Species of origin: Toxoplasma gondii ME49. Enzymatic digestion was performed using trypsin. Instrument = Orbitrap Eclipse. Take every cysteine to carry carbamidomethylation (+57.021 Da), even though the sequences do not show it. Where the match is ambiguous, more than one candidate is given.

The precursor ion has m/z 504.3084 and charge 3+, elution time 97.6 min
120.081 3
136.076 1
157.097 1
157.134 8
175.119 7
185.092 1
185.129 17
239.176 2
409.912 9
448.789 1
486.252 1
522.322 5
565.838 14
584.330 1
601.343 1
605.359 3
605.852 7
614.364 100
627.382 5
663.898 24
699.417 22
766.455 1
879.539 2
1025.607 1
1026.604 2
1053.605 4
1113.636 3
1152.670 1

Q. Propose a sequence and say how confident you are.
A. LAVPSFLRPLLER - very high

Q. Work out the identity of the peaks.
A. imm(F) (120.081), int PS-CO (157.097), a2 (157.134), y1 (175.119), int PS (185.092), b2 (185.129), y10^3 (409.912), y7^2 (448.789), y8^2 (522.322), y9^2 (565.838), int PSFLR (601.343), y10-H2O^2 (605.359), y10-NH3^2 (605.852), y10^2 (614.364), y5 (627.382), y11^2 (663.898), y12^2 (699.417), y6-NH3 (766.455), y7-NH3 (879.539), y8-NH3 (1026.604), y9-NH3 (1113.636)